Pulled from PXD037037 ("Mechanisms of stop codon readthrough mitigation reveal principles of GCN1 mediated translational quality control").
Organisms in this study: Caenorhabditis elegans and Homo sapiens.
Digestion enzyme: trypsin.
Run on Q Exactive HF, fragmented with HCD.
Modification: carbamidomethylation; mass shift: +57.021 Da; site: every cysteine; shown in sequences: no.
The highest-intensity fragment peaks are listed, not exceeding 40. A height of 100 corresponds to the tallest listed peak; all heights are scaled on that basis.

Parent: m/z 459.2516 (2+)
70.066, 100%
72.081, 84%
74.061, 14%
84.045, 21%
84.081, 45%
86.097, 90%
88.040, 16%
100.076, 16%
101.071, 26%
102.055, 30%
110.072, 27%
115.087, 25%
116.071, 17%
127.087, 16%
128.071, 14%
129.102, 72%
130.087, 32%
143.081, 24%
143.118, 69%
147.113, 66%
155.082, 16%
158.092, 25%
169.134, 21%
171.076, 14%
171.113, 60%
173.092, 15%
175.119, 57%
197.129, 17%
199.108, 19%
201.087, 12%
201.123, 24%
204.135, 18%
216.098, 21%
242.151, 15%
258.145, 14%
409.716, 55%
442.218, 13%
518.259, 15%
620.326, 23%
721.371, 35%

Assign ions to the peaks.
147.113 [y1]; 620.326 [y6]; 721.371 [y7]; 409.716 [y8^2]; 197.129 [b2]; 129.102 [y1-H2O]; 130.087 [y1-NH3]; 258.145 [y2-H2O]; 169.134 [a2]; 70.066 [imm P]; 72.081 [imm V]; 74.061 [imm T]; 84.045 [imm E-H2O]; 84.081 [imm K-NH3]; 102.055 [imm E]

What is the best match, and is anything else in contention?
- VPTATTAEK, probability 0.99